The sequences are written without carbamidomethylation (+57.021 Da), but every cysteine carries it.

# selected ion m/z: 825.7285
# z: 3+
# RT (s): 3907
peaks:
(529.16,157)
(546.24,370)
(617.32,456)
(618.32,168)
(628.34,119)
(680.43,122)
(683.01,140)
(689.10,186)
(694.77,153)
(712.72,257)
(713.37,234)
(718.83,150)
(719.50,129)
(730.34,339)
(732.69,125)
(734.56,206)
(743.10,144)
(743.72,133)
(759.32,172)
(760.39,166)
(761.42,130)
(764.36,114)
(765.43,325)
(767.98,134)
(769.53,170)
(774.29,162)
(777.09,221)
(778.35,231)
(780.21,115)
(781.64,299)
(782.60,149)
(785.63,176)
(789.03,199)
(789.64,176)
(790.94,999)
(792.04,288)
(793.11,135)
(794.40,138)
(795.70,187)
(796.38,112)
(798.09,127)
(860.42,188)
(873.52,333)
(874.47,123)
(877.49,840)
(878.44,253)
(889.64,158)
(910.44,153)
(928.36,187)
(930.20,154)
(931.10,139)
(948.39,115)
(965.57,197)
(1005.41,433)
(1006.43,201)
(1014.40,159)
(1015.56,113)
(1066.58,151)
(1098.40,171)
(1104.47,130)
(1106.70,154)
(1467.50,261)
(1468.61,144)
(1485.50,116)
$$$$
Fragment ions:
| m/z | ion |
|---|---|
| 546.24 | y5 |
| 617.32 | y6 |
| 730.34 | y7 |
| 877.49 | y8 |
| 928.36 | b9 |
| 1098.40 | b11 |
| 873.52 | b18(2+) |
| 930.20 | b19(2+) |
| 965.57 | b20(2+) |
| 713.37 | y7-NH3 |
| 860.42 | y8-NH3 |
| 790.94 | b17-H2O(2+) |
| 1106.70 | b23-H2O(2+) |
| 765.43 | b8 or y16-H2O(2+) |
| 618.32 | y6+i |
| 878.44 | y8+i |
Match: VTGDGDYGYGIDGGGTIFLANSVAR
Estimated probability: 0.90
Alternative assignments: n/a
Molecular formula: C108H163N29O38 | Calculated mass: 2474.1714 Da | Error: -3.1 ppm | Intensity explained: 40% | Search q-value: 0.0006 | Species: Pseudomonas putida | Observed mass: 2474.164 Da

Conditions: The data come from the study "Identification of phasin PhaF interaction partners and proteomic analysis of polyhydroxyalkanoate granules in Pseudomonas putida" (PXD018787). Source organism: Pseudomonas putida KT2440. Sample conditions: strain: KT2440; material: soluble cell lysate, Ni-Sepharose eluate; treatment: His6-PhaF bait pull-down; medium: M63 nitrogen-limited minimal medium with 15 mM sodium octanoate; time: 24 hours; extract: Ni-Sepharose affinity elution. Proteins were cut into peptides with trypsin. Setup: LTQ Orbitrap Velos, CID. Fragments were measured at unit resolution, so match them within 0.5 m/z.